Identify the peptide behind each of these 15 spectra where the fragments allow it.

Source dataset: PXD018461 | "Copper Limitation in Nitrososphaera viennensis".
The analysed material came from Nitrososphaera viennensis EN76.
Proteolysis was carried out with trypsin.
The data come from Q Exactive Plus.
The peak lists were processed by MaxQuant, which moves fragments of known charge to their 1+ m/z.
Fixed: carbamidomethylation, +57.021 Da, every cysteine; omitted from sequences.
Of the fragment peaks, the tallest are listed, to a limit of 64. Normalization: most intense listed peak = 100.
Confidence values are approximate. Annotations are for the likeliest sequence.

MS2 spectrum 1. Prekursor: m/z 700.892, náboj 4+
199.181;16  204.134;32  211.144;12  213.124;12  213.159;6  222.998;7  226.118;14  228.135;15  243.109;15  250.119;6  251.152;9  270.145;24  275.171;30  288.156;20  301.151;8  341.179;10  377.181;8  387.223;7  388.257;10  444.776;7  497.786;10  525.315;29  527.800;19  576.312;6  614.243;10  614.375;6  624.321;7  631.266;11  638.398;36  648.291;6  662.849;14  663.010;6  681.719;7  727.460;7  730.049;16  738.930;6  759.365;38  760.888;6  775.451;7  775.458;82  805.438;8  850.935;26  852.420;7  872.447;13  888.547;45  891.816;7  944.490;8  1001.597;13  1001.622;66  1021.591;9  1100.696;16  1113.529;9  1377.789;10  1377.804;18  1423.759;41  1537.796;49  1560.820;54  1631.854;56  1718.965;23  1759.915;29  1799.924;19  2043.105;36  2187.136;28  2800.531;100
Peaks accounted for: 204.13 [y2] | 211.14 [internal PL] | 213.16 [internal VL] | 228.14 [internal LN] | 243.11 [internal NQ] | 251.15 [internal LH] | 275.17 [y3] | 301.15 [b3] | 377.18 [internal VNY] | 388.26 [y4] | 444.78 [y8++] | 525.32 [y5] | 614.24 [b6-NH3] | 631.27 [b6] | 638.40 [y6] | 662.85 [b12++] | 738.93 [y13++] | 759.37 [b7] | 760.89 [b14-NH3++] | 775.46 [y7] | 850.94 [b15++] | 888.55 [y8] | 1001.62 [y9] | 1021.59 [y18++] | 1100.70 [y10] | 1377.80 [y12] | 1423.76 [b13] | 1537.80 [b14] | 1718.97 [y15] | 1799.92 [b16] | 2800.53 [parent]
Interpretation: KGDESNKPLLNQVNYVLLHLHLAGK (near certain, 99%)
Formula: C126H206N36O36; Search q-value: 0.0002; From protein: Uncharacterized protein (NVIE_022490, A0A060HMY1); Measured neutral mass: 2799.539 Da

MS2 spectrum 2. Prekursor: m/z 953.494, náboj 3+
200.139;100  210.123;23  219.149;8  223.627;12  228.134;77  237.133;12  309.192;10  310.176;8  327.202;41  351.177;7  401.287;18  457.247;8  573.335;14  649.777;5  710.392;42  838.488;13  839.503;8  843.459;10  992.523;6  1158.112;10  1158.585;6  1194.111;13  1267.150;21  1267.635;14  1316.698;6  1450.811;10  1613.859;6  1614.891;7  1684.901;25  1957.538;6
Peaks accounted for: 200.14 [a2] | 210.12 [b2-H2O] | 228.13 [b2] | 309.19 [b3-H2O] | 310.18 [b3-NH3] | 327.20 [b3] | 401.29 [y3] | 457.25 [b4-NH3] | 573.34 [y5] | 710.39 [y6] | 838.49 [y7] | 992.52 [y17++] | 1450.81 [y12] | 1613.86 [y13] | 1684.90 [y14]
Interpretation: QVVFANDTDAIAYEQELLKHGDIIR (very likely, 90%)
Formula: C127H200N34O41; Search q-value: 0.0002; From protein: HNH endonuclease 5 domain-containing protein (NVIE_028910, A0A060HVU0); Measured neutral mass: 2857.460 Da

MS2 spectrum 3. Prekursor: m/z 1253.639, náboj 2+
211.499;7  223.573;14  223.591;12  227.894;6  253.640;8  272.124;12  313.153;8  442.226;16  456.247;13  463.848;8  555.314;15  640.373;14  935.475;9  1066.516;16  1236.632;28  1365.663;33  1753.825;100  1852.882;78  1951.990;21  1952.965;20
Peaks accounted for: 272.12 [internal DGV] | 456.25 [b5] | 555.31 [b6] | 935.48 [y8] | 1066.52 [y9] | 1236.63 [y11] | 1365.66 [y12] | 1753.83 [y16] | 1852.88 [y17] | 1951.99 [y18]
Interpretation: AIDGVVVVSDSVEGIMTQTETVTR (very likely, 90%)
Formula: C105H180N28O40S; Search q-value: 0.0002; From protein: Elongation factor 2 (fusA, A0A060HQK7); Measured neutral mass: 2505.263 Da

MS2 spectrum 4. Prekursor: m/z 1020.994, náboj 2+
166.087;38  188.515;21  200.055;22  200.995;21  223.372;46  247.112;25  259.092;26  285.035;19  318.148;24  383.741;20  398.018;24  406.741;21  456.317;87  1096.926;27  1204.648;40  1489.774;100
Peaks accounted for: 247.11 [b2] | 318.15 [b3] | 456.32 [y4] | 1204.65 [y12] | 1489.77 [y15]
Interpretation: VM[Oxidation]ASM[Oxidation]PGMFGGGLTDTPVIK (very likely, 90%)
Formula: C88H145N21O28S3; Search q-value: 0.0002; From protein: Arcadin 1 domain-containing protein (NVIE_006480, A0A060HNT5); Measured neutral mass: 2039.973 Da

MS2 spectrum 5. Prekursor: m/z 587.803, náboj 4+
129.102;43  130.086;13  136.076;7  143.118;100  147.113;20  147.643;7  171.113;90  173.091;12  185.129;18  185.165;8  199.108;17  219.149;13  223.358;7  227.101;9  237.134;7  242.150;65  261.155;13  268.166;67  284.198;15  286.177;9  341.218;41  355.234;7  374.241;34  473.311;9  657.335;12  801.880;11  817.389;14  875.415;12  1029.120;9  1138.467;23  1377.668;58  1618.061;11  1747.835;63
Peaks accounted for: 129.10 [y1-H2O] | 130.09 [y1-NH3] | 143.12 [a2] | 147.11 [y1] | 171.11 [b2] | 185.13 [internal IA] | 237.13 [internal VH] | 242.15 [internal GIA] | 261.16 [y2] | 284.20 [b3] | 341.22 [internal GIAV] | 355.23 [b4] | 374.24 [y3] | 473.31 [y4] | 1747.84 [y15]
Interpretation: IGIAVFPGSNCDRDVHHVLNK (very likely, 90%)
Formula: C102H162N32O30S; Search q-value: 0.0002; From protein: Phosphoribosylformylglycinamidine synthase subunit PurQ (purQ, A0A060HGZ6); Measured neutral mass: 2347.183 Da

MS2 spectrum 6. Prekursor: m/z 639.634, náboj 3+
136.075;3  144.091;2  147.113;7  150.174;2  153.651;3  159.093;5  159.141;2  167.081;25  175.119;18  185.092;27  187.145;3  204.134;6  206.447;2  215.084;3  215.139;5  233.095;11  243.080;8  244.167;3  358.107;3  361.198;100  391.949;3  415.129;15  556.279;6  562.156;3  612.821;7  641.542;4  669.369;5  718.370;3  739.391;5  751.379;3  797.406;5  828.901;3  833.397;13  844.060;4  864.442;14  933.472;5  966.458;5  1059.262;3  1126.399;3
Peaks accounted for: 159.09 [W immonium] | 175.12 [y1] | 233.10 [a2] | 243.08 [b2-H2O] | 358.11 [b3-H2O] | 361.20 [y2] | 415.13 [b4-H2O] | 556.28 [y8++] | 612.82 [y9++] | 669.37 [y10++] | 751.38 [y5-H2O] | 828.90 [y13++]
Interpretation: EMDGM[Oxidation]IIVWGHRDWR (very likely, 90%)
Formula: C84H125N25O23S2; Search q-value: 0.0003; From protein: Uncharacterized protein (NVIE_010650, A0A060HNZ6); Measured neutral mass: 1915.880 Da

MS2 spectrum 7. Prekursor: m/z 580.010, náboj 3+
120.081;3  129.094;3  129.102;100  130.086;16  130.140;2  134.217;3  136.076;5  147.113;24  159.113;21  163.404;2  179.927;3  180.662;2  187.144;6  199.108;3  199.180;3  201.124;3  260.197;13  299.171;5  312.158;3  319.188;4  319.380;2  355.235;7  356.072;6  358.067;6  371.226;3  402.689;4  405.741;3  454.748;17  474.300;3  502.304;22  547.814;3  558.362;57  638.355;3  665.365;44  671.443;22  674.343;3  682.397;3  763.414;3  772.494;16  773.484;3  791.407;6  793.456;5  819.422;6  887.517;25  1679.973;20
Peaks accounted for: none
Interpretation: none found
Measured neutral mass: 1737.008 Da

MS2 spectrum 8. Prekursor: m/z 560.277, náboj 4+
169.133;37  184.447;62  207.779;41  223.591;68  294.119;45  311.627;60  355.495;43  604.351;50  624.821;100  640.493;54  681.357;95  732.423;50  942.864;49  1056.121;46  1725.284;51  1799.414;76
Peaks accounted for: 604.35 [y6] | 624.82 [y11++] | 681.36 [y12++]
Interpretation: SGHHCAQVLMERLDVAATSR (toss-up, 60%); else something unlisted (toss-up, 40%)
Measured neutral mass: 2237.079 Da

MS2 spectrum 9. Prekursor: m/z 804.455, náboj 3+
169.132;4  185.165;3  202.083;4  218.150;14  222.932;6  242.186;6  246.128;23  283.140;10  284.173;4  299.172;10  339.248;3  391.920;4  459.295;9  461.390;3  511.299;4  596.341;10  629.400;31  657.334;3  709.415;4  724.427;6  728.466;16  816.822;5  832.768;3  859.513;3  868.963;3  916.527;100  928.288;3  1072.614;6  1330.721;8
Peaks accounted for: 202.08 [internal GGS] | 218.15 [y2] | 242.19 [b2] | 283.14 [internal PGQ] | 299.17 [internal GIQ] | 459.30 [y4] | 596.34 [internal PGQTVL] | 629.40 [y6] | 724.43 [b7] | 728.47 [y7] | 859.51 [y8] | 916.53 [y9] | 1072.61 [y11] | 1330.72 [y15]
Interpretation: IKPGQTVLIMGGGSGVGMVGIQIAK (very likely, 90%)
Formula: C106H187N29O30S2; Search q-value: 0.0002; From protein: Putative NAD-dependent alcohol dehydrogenase (adh4, A0A060HUC6); Measured neutral mass: 2410.343 Da

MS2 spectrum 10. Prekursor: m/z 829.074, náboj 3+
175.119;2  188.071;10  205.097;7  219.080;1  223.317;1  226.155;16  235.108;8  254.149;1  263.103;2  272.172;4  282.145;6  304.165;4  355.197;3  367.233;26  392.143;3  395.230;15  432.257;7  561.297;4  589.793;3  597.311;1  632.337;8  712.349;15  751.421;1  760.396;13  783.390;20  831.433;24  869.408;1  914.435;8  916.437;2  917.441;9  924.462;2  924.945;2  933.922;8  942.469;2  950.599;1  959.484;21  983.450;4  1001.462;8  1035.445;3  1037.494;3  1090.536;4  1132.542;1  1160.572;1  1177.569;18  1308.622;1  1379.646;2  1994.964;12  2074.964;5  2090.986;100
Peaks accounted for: 219.08 [internal MS] | 226.16 [internal PK] | 254.15 [a3] | 282.15 [b3] | 355.20 [internal PKE] | 367.23 [a4] | 395.23 [b4] | 432.26 [y3] | 561.30 [y4] | 632.34 [y5] | 712.35 [internal PKELED] | 760.40 [y6] | 831.43 [y7] | 942.47 [y8-NH3] | 959.48 [y8] | 1037.49 [y18-NH3++] | 1090.54 [y9] | 1160.57 [b11-NH3] | 1177.57 [y10] | 1308.62 [y11] | 1379.65 [y12] | 2090.99 [y18]
Interpretation: [Gln->pyro-Glu]-QVAIPKELEDAMSMQAQAEREK (near certain, 99%)
Formula: C104H173N29O37S2; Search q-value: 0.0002; From protein: Stomatin-like protein (NVIE_014050, A0A060HG84); Measured neutral mass: 2484.200 Da

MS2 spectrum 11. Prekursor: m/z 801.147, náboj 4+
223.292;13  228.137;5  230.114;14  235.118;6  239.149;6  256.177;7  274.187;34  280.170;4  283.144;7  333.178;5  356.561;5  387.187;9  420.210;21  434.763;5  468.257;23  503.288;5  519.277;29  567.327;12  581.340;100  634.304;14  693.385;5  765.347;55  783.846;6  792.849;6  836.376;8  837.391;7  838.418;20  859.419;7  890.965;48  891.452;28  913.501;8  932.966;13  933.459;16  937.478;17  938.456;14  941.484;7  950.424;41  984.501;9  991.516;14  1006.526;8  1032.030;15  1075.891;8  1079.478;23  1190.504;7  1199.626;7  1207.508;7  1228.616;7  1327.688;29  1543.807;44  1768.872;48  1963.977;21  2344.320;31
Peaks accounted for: 228.14 [internal NI] | 230.11 [internal TQ] | 239.15 [b2-NH3] | 256.18 [b2] | 333.18 [y3] | 420.21 [y4] | 468.26 [b4] | 519.28 [y5] | 581.34 [b5] | 634.30 [y6] | 765.35 [y7] | 836.38 [y8] | 838.42 [b7] | 890.97 [b17++] | 937.48 [b8] | 950.42 [y9] | 1006.53 [b9-H2O] | 1079.48 [y10] | 1190.50 [y11-NH3] | 1207.51 [y11] | 1228.62 [b11] | 1327.69 [b12]
Interpretation: VRPDIPCVSFGVKPGGNITQENAMDVSDAK (near certain, 99%)
Formula: C136H221N39O46S2; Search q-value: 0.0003; From protein: UPF0284 protein NVIE_002360 (NVIE_002360, A0A060HMM6); Measured neutral mass: 3200.559 Da

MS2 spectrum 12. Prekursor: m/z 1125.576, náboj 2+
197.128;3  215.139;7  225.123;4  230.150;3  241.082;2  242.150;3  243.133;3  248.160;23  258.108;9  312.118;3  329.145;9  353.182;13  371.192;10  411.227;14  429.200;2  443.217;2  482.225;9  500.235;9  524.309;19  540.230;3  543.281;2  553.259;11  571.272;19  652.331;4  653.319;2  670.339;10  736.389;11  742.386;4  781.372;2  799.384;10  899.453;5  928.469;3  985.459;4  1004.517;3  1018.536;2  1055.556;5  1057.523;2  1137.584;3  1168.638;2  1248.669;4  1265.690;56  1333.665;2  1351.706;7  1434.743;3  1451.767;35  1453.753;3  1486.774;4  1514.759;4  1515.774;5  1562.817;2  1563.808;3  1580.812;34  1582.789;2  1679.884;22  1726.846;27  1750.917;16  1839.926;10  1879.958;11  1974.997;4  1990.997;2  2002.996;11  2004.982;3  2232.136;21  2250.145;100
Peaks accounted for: 215.14 [a2] | 225.12 [b2-H2O] | 230.15 [y2-H2O] | 242.15 [internal LQ] | 243.13 [b2] | 248.16 [y2] | 258.11 [internal QE] | 329.15 [internal QEA] | 353.18 [b3-H2O] | 371.19 [b3] | 411.23 [y3] | 429.20 [internal EAVE] | 482.23 [b4-H2O] | 500.24 [b4] | 524.31 [y4] | 543.28 [a5] | 553.26 [b5-H2O] | 571.27 [b5] | 652.33 [b6-H2O] | 653.32 [b6-NH3] | 670.34 [b6] | 736.39 [y6] | 742.39 [internal PLRYPD] | 781.37 [b7-H2O] | 799.38 [b7] | 899.45 [y7] | 985.46 [b8] | 1004.52 [y16++] | 1055.56 [y8] | 1168.64 [y9] | 1248.67 [y10-NH3] | 1265.69 [y10] | 1351.71 [b11] | 1434.74 [y11-NH3] | 1451.77 [y11] | 1486.77 [a12] | 1514.76 [b12] | 1515.77 [b12 isotope] | 1580.81 [y12] | 1679.88 [y13] | 1726.85 [b14] | 1750.92 [y14] | 1839.93 [b15] | 1879.96 [y15] | 1975.00 [a16] | 1991.00 [y16-NH3] | 2003.00 [b16] | 2250.15 [parent]
Interpretation: ELQEAVEWPLRYPDLYTK (near certain, 99%)
Formula: C105H156N24O31; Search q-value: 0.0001; From protein: AAA family ATPase, CDC48 subfamily protein (cdc48-6, A0A060HU21); Measured neutral mass: 2249.137 Da

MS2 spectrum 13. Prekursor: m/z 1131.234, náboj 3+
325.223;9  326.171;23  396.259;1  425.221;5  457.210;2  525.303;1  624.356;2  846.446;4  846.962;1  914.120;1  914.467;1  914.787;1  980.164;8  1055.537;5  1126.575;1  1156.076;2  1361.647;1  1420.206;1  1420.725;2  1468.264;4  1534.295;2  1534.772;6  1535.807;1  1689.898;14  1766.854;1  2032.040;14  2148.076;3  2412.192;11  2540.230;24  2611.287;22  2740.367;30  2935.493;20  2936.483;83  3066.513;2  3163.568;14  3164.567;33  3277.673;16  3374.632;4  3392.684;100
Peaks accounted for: 325.22 [internal PVK] | 326.17 [b3] | 396.26 [internal PVKA] | 425.22 [internal PMPV] | 457.21 [b4] | 525.30 [internal PVKAE] | 624.36 [internal PMPVKA] | 1361.65 [y22-NH3++] | 1468.26 [y24++] | 1689.90 [y13] | 2032.04 [y16] | 2540.23 [y20] | 2611.29 [y21] | 2935.49 [y24] | 3066.51 [y25] | 3163.57 [y26] | 3164.57 [y26 isotope]
Interpretation: DLPMPVKAETYDINDQLYYRYELVSLSR (very likely, 90%)
Formula: C153H235N37O48S; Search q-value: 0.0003; From protein: DUF3108 domain-containing protein (NVIE_027780, A0A060HPJ0); Measured neutral mass: 3390.680 Da

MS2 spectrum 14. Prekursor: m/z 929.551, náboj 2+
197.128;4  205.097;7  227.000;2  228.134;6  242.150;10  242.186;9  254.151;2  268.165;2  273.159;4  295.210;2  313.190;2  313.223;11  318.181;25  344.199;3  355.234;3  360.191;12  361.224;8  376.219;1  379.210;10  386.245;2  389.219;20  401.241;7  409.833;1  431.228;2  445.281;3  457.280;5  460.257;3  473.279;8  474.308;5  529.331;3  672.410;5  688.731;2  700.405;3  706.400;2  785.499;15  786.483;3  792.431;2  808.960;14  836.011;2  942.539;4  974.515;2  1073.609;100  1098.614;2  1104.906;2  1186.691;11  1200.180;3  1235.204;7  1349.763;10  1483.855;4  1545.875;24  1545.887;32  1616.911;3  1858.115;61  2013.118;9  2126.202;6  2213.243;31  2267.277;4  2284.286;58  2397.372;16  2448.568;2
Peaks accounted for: 242.15 [internal LAG] | 242.19 [b2] | 268.17 [internal APV] | 295.21 [b3-H2O] | 313.22 [b3] | 355.23 [internal LAGL] | 360.19 [internal PVY] | 379.21 [y3] | 431.23 [internal APVY] | 473.28 [internal PVYI] | 672.41 [b6] | 785.50 [b7] | 792.43 [y7] | 808.96 [y15++] | 1073.61 [y10] | 1186.69 [y11] | 1349.76 [y12] | 1545.88 [y14] | 1616.91 [y15]
Interpretation: LKAPVYIPLAGLKDFGR (very likely, 90%)
Formula: C89H144N22O21; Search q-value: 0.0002; From protein: Uncharacterized protein (NVIE_017090, A0A060HS38); Measured neutral mass: 1857.087 Da

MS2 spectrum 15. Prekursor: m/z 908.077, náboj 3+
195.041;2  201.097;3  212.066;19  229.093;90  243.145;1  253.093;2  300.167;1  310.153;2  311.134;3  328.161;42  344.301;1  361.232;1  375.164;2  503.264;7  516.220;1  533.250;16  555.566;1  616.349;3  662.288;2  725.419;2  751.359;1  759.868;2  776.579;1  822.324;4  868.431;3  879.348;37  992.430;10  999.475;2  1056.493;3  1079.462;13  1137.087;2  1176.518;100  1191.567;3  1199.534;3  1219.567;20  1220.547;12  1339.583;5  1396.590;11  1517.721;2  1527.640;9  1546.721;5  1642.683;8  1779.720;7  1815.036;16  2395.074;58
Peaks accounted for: 201.10 [a2] | 212.07 [b2-NH3] | 229.09 [b2] | 243.15 [internal NK] | 253.09 [internal HD] | 300.17 [a3] | 310.15 [b3-H2O] | 311.13 [b3-NH3] | 328.16 [b3] | 375.16 [internal PYN] | 503.26 [internal PYNK] | 516.22 [y4-NH3] | 533.25 [y4] | 616.35 [internal PYNKL] | 662.29 [y5] | 822.32 [y6] | 879.35 [y7] | 992.43 [y8] | 1079.46 [y9] | 1176.52 [y10] | 1339.58 [y11] | 1396.59 [y12] | 1527.64 [y13] | 1546.72 [b13] | 1642.68 [y14] | 1779.72 [y15] | 2395.07 [y20]
Interpretation: NNVPYNKLHDMGYPSIGCEPCTR (near certain, 99%)
Formula: C115H176N34O37S3; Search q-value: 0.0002; From protein: Adenosine 5'-phosphosulfate reductase (NVIE_012560, A0A060HFV9); Measured neutral mass: 2721.209 Da